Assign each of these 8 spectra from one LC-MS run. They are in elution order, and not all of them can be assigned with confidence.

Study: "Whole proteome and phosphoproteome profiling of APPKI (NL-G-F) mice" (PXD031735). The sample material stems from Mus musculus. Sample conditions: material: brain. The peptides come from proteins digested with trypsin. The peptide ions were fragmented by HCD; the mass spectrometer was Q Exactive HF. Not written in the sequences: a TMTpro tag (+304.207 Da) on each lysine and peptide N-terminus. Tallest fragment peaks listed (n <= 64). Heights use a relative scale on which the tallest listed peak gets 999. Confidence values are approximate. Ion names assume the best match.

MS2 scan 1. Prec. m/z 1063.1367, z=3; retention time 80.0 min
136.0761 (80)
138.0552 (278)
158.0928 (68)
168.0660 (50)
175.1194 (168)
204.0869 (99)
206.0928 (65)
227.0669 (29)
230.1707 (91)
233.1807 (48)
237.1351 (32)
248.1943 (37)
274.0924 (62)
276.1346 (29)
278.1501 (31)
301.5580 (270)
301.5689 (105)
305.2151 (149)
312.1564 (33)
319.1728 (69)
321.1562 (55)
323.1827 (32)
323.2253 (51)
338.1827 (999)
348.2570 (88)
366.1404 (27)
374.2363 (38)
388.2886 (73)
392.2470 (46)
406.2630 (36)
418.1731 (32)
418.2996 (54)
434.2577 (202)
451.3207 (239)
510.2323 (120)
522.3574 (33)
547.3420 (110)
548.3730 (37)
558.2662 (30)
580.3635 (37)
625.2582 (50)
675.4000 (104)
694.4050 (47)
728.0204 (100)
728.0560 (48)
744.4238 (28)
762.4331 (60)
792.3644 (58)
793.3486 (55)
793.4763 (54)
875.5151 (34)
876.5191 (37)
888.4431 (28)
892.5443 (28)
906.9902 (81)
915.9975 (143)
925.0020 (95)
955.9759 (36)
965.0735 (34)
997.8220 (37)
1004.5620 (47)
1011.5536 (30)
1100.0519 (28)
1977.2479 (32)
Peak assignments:
136.0761 Y immonium
158.0928 y1-NH3
175.1194 y1
305.2151 cleaved tag
321.1562 y2-NH3
338.1827 y2
406.2630 a1
434.2577 b1
510.2323 y4
547.3420 b2
558.2662 y10-H2O^2+
625.2582 y5
675.4000 b3
744.4238 b4-H2O
762.4331 b4
793.3486 y7
875.5151 b5
876.5191 b5 M+1
1004.5620 b6
Hits:
1. EIQSLET[Phospho]S[Phospho]EDQLSEPRSPAN[Deamidated]GDYR as its M+1 isotope, probability 90%
Formula: C120[13C]7H203N33[15N]2O56P2 | Explained intensity: 45% | Cleavages seen: 11 of 23 | Source protein: Transmembrane protein 108 (Tmem108, Q8BHE4)

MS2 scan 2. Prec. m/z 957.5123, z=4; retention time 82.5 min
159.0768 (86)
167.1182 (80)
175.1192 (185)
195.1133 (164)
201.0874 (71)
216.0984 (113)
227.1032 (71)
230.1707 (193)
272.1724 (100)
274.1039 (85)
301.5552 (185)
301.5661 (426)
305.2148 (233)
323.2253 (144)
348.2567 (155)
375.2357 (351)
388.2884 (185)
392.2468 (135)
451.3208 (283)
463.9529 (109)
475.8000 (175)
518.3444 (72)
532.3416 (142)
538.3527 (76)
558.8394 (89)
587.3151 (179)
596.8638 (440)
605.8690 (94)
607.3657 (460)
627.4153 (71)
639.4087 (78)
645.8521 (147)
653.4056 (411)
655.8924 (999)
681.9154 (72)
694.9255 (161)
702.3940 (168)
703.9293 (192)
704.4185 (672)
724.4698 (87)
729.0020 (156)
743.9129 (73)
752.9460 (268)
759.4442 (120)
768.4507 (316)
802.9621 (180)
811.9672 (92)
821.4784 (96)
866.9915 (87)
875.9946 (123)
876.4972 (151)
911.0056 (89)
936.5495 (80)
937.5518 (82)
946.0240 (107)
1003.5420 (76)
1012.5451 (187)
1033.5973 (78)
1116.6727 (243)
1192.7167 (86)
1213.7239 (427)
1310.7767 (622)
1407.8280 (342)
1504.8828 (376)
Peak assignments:
159.0768 int SA
167.1182 int PP-CO
175.1192 y1
195.1133 int PP
201.0874 int AE
216.0984 int SQ
227.1032 int EP
274.1039 int SAD
305.2148 cleaved tag
375.2357 y3
392.2468 b1
475.8000 b4-H3PO4^2+
532.3416 b5-H3PO4^2+
558.8394 y7^2+
587.3151 y5
596.8638 b6-H3PO4^2+
607.3657 y8^2+
627.4153 int PPK
645.8521 b6^2+
653.4056 b7-H3PO4^2+
655.8924 y9^2+
702.3940 b7^2+
703.9293 b8-H3PO4^2+
704.4185 y10^2+
724.4698 int PPPK
743.9129 b8-H2O^2+
752.9460 y11^2+
768.4507 b9-H3PO4^2+
811.9672 b10-H3PO4^2+
875.9946 b11-H3PO4^2+
876.4972 b11-H3PO4^2+ M+1
936.5495 int PPPKPD
937.5518 int PPPKPD M+1
946.0240 y15^2+
1012.5451 b14-H3PO4^2+
1116.6727 y7
1192.7167 b6-H3PO4
1213.7239 y8
1310.7767 y9
1407.8280 y10
1504.8828 y11
Hits:
1. SKGS[Phospho]LEITESQSADAEPPPPPKPDLSR as its M+1 isotope, probability 80%
2. S[Phospho]KGSLEITESQSADAEPPPPPKPDLSR as its M+1 isotope, probability 15%
Source protein: Palmitoyltransferase ZDHHC5 (Zdhhc5, Q8VDZ4)

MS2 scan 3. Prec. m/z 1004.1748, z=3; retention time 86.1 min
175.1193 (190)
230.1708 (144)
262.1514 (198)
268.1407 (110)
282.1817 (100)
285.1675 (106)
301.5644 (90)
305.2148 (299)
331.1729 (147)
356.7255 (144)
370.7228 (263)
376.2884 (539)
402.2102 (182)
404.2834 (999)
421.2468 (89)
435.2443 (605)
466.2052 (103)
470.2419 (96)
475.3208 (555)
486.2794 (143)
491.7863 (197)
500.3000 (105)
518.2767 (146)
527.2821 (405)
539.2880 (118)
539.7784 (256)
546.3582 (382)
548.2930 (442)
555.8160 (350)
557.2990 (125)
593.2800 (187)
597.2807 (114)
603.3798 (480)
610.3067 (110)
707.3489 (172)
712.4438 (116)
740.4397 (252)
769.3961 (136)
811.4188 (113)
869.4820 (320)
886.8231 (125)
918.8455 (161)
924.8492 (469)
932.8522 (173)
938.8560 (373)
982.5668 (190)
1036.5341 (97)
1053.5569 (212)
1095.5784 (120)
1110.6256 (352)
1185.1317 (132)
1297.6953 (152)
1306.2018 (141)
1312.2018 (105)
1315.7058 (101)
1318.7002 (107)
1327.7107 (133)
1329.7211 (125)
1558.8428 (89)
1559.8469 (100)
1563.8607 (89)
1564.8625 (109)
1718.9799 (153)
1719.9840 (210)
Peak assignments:
175.1193 y1
262.1514 y2
282.1817 int PLA
285.1675 int QR
305.2148 cleaved tag
331.1729 y3-H3PO4
370.7228 b5^2+
376.2884 a1
402.2102 y4-H3PO4
404.2834 b1
435.2443 b6^2+
475.3208 b2
491.7863 b7^2+
546.3582 b3
555.8160 b8^2+
597.2807 y10-H3PO4^2+
603.3798 b4
712.4438 a5
740.4397 b5
869.4820 b6
982.5668 b7
1110.6256 b8
1718.9799 b14
1719.9840 b14 M+1
Hits:
1. VAAGHELQPLAIVDQRPS[Phospho]SRAS[Phospho]SR as its M+1 isotope, probability 50%
2. VAAGHELQPLAIVDQRPSS[Phospho]RAS[Phospho]SR as its M+1 isotope, probability 40%
Source protein: Gap junction alpha-1 protein (Gja1, P23242)

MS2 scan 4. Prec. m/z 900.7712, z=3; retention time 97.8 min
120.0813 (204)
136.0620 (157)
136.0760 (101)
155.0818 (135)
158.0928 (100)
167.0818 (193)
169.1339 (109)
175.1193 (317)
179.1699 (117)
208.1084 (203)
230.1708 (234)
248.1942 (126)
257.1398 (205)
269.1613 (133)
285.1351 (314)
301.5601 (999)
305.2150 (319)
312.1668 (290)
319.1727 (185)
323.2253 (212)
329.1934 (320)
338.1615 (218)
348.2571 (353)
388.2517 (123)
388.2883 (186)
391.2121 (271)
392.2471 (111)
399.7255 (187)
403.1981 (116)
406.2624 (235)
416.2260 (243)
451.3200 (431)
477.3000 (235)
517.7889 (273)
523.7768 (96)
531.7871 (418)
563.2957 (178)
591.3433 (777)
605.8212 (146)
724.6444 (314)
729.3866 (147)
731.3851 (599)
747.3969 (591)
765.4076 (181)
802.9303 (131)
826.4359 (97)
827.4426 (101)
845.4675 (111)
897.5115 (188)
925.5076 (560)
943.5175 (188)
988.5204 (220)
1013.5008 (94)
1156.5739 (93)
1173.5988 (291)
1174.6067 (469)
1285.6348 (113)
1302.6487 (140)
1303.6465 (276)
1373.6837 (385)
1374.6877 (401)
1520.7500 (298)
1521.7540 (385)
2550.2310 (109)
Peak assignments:
120.0813 F immonium
158.0928 y1-NH3
175.1193 y1
305.2150 cleaved tag
312.1668 y3-NH3
329.1934 y3
403.1981 int PAFS
406.2624 b1
416.2260 y4
477.3000 b2
563.2957 y5
591.3433 b3
731.3851 y7
747.3969 b5-H3PO4
827.4426 y8-NH3
943.5175 b7-H3PO4
988.5204 y10
1156.5739 y12-NH3
1173.5988 y12
1174.6067 y12 M+1
1302.6487 y13
1303.6465 y13 M+1
1373.6837 y14
1374.6877 y14 M+1
1520.7500 y15
1521.7540 y15 M+1
Hits:
1. TANSS[Phospho]PVHFAEGQSGLPAFSPGR as its M+2 isotope, probability 65%
2. TANS[Phospho]SPVHFAEGQSGLPAFSPGR as its M+2 isotope, probability 35%
Source protein: Voltage-dependent N-type calcium channel subunit alpha-1B (Cacna1b, O55017)

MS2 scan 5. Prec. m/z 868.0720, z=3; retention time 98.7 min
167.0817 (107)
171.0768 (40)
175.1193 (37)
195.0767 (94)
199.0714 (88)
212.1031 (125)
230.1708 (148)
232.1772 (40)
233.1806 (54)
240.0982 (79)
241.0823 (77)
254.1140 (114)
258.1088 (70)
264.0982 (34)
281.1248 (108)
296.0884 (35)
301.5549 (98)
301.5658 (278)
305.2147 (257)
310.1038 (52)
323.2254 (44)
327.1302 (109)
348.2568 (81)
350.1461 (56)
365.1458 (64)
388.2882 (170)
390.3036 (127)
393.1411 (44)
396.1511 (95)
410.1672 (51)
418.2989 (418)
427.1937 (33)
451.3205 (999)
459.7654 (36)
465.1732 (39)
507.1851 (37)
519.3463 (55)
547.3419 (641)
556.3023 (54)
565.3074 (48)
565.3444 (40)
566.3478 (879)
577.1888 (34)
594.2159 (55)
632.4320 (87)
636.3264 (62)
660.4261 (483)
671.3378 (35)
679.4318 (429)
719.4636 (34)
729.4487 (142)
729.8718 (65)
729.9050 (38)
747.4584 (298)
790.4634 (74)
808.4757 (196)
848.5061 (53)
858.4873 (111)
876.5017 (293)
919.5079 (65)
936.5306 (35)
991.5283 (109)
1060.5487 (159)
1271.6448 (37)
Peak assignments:
212.1031 int PN
240.0982 int EQ-H2O
258.1088 int EQ
305.2147 cleaved tag
390.3036 a1
418.2989 b1
451.3205 y1
459.7654 y5-H2O^2+
519.3463 a2
547.3419 b2
566.3478 y2
632.4320 a3
660.4261 b3
679.4318 y3
719.4636 a4
729.4487 b4-H2O
747.4584 b4
790.4634 y4-H2O
808.4757 y4
848.5061 a5
858.4873 b5-H2O
876.5017 b5
919.5079 y5-NH3
936.5306 y5
991.5283 b6
1060.5487 b7-H3PO4
1271.6448 b9-H3PO4
Hits:
1. LELSEDS[Phospho]PNS[Phospho]EQELDK as its M+1 isotope, probability 99%
Formula: C91[13C]14H173N21[15N]4O46P2 | Explained intensity: 70% | Cleavages seen: 11 of 15

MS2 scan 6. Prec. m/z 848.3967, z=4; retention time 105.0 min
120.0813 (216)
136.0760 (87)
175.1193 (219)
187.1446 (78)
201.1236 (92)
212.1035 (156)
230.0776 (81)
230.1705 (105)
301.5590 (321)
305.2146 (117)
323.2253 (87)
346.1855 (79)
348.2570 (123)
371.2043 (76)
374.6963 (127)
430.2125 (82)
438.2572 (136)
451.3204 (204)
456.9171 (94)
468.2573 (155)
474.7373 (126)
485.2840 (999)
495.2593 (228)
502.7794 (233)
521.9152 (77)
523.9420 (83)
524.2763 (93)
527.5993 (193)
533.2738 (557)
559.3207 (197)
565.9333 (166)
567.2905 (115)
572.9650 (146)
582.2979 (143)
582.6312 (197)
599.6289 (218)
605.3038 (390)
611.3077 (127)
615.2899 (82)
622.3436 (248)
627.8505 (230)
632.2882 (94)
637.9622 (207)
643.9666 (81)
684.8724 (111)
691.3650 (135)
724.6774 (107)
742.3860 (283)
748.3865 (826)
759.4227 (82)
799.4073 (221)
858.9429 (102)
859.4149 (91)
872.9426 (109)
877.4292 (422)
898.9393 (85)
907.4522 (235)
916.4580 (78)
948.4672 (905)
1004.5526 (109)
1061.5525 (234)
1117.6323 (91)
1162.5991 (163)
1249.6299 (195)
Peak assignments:
120.0813 F immonium
175.1193 y1
201.1236 int SL
212.1035 int PN
230.0776 int ND
305.2146 cleaved tag
346.1855 y6-H3PO4^2+
371.2043 y3-NH3
374.6963 y7-H3PO4^2+
438.2572 b5-H3PO4^2+
468.2573 y4-NH3
474.7373 y9-H3PO4^2+
485.2840 y4
502.7794 b6-H3PO4^2+
559.3207 b7-H3PO4^2+
565.9333 b11^3+
622.3436 y5
627.8505 b8-H3PO4^2+
643.9666 b13^3+
684.8724 b9-H3PO4^2+
691.3650 y6-H3PO4
742.3860 b10-H3PO4^2+
748.3865 y7-H3PO4
799.4073 b11-H3PO4^2+
872.9426 b12-H3PO4^2+
877.4292 y8-H3PO4
916.4580 b13-H3PO4^2+
948.4672 y9-H3PO4
1004.5526 b6-H3PO4
1061.5525 y10-H3PO4
1117.6323 b7-H3PO4
1162.5991 y11-H3PO4
1249.6299 y12-H3PO4
Hits:
1. FRT[Phospho]PSELHNDNFSLSTIAEGS[Phospho]HPNVR as its M+1 isotope, probability 55%
2. FRTPS[Phospho]ELHNDNFSLSTIAEGS[Phospho]HPNVR as its M+1 isotope, probability 35%
Source protein: Chondroitin sulfate proteoglycan 5 (Cspg5, Q71M36)

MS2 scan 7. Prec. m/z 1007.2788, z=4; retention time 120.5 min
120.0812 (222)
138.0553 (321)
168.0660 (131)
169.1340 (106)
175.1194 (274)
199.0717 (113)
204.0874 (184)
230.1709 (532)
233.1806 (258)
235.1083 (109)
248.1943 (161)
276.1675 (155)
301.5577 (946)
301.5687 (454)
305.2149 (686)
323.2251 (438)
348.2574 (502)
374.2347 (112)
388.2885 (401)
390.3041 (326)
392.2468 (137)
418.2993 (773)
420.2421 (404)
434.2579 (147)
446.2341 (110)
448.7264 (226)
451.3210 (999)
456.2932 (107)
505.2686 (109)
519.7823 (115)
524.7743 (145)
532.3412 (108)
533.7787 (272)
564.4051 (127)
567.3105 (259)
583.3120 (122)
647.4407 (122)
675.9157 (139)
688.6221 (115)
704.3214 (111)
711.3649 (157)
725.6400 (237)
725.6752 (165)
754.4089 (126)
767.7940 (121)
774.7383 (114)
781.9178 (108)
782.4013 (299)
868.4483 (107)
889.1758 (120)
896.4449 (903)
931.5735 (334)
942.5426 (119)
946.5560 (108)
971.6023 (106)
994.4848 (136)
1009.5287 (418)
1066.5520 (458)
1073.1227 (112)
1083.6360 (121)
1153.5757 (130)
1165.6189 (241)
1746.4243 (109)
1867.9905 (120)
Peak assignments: no ion series assigned
Hits: unassigned

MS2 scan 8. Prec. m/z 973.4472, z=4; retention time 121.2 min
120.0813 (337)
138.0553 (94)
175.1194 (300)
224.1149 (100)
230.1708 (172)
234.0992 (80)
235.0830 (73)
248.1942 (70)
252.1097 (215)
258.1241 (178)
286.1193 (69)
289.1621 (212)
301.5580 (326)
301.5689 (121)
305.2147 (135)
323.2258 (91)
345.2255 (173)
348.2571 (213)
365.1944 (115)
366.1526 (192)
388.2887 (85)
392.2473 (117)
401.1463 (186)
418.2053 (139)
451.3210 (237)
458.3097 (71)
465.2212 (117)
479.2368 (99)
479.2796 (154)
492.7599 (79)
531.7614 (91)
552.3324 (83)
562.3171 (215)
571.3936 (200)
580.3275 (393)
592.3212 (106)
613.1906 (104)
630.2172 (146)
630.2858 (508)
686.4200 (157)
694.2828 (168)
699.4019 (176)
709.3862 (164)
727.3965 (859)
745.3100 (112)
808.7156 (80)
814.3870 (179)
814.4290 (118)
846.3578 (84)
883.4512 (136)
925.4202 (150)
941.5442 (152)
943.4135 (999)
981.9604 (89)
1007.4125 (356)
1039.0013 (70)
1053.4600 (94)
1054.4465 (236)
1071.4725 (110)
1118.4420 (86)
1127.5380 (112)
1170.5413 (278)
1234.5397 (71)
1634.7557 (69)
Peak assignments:
120.0813 F immonium
175.1194 y1
252.1097 int GGH
289.1621 y2
305.2147 cleaved tag
365.1944 int NHL
366.1526 int GGHN
392.2473 b1
418.2053 y3
479.2796 b2
552.3324 a3
562.3171 b3-H2O
580.3275 b3
630.2858 y5-CH4SO
694.2828 y5
699.4019 a4
709.3862 b4-H2O
727.3965 b4
745.3100 y6-CH4SO
814.4290 b5
846.3578 y7-CH4SO
883.4512 b6-H3PO4
943.4135 y8-CH4SO
1007.4125 y8
1071.4725 y9-CH4SO
1118.4420 y9-NH3
1170.5413 y10-CH4SO
1234.5397 y10
1634.7557 y15-CH4SO
Hits:
1. SSTFSS[Phospho]FDNDIENHLIGGHNVVQPTDM[Oxidation]EENR as its M+1 isotope, probability 75%
2. SSTFSS[Phospho]FDNDIEN[Deamidated]HLIGGHNVVQPTDM[Oxidation]EENR, probability 5%
3. SSTFSS[Phospho]FDN[Deamidated]DIENHLIGGHNVVQPTDM[Oxidation]EENR, probability 5%
Source protein: TBC1 domain family member 1 (Tbc1d1, Q60949)